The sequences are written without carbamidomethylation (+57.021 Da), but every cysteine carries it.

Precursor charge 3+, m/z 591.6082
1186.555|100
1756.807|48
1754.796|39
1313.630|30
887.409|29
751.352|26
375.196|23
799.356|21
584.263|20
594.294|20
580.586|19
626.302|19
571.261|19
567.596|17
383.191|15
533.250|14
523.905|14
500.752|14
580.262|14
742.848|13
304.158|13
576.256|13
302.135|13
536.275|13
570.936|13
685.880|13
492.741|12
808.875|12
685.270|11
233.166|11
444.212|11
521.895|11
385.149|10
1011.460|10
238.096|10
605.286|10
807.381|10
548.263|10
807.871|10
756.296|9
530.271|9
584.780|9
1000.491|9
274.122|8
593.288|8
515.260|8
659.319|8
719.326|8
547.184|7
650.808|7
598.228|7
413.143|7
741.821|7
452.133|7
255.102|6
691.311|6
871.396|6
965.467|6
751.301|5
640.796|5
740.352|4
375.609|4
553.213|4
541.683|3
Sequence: GTNWQDAIFNNHAQ[Deamidated]R
ID confidence: 85%
Alternatives: none
Mods: deamidation on Q14 | Molecular formula: C76H109N25O25 | Calculated monoisotopic mass: 1771.8026 Da | Intensity explained: 34% | Bonds covered: 9 of 14 | Protein match: TonB-linked outer membrane protein, SusC/RagA family (SAMN05444388_101374, A0A1M5GE35) | Location: 292-306 | Species: Flavobacterium johnsoniae | Measured neutral mass: 1771.803 Da | Residues whose order the peaks leave open: G1-T2, N3-Q5, N11-H12, Q14-R15
Peak identities: y10+ at 1186.56 | y7+ at 887.41 | y3+ at 375.20 | y13-NH3++ at 799.36 | y5+ at 626.30 | y8++ at 500.75 | y2+ at 304.16 | y9++ at 536.28 | b6-NH3+ at 685.27 | y7++ at 444.21 | y13++ at 807.87 | b7-NH3+ at 756.30 | y10-H2O++ at 584.78 | y8+ at 1000.49 | b12-NH3++ at 691.31 | y6+ at 740.35

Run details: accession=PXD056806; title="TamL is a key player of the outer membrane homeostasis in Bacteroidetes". Origin (species): Flavobacterium johnsoniae. Experimental condition: medium: CYE medium. Digestion of the proteins employed trypsin. Instrument | timsTOF Pro.